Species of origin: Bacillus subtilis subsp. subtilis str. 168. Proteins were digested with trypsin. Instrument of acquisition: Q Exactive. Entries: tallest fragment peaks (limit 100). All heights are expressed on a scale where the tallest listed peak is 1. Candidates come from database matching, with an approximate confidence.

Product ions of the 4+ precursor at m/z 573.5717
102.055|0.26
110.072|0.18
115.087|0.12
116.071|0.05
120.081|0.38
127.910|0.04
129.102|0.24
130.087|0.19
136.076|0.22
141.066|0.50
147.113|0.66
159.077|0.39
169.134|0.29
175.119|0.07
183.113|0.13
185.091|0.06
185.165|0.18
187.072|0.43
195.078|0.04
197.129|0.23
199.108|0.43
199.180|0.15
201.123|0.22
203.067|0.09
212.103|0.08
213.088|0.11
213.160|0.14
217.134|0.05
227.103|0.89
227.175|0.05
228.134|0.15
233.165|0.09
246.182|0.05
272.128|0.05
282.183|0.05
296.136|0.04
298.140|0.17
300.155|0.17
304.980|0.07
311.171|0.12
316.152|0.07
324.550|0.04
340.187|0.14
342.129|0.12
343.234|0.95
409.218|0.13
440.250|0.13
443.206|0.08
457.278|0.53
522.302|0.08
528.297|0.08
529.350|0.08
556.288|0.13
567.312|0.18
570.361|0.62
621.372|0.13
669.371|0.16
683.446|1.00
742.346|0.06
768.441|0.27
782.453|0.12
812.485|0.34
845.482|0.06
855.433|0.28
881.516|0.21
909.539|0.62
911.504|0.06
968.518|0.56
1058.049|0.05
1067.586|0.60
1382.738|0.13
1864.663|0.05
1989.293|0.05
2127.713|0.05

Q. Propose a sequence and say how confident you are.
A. ADIFSAHLLVLSDPELLNPVK (confidence 99%)

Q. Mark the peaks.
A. 147.11: y1, 246.18: y2, 343.23: y3, 457.28: y4, 570.36: y5, 683.45: y6, 812.49: y7, 909.54: y8, 187.07: b2, 300.16: b3, 742.35: b7, 855.43: b8, 968.52: b9, 1067.59: b10, 1382.74: b13, 129.10: y1-H2O, 130.09: y1-NH3, 440.25: y4-NH3, 159.08: a2, 169.13: int PV-CO, 183.11: int LS-H2O, 185.09: int DP-CO, 185.17: int LV-CO, 197.13: int PV, 199.11: int PE-CO, 199.18: int LL-CO, 201.12: int LS, 203.07: int SD, 212.10: int NP, 213.09: int DP, 213.16: int LV, 227.10: int PE, 227.18: int LL, 228.13: int LN, 296.14: int SAH, 298.14: int LSD-H2O, 311.17: int NPV, 316.15: int LSD, 340.19: int PEL, 342.13: int DPE, 409.22: int SAHL, 443.21: int FSAH, 567.31: int PELLN, 102.06: immonium E, 110.07: immonium H, 120.08: immonium F

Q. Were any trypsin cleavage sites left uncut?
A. Zero missed sites.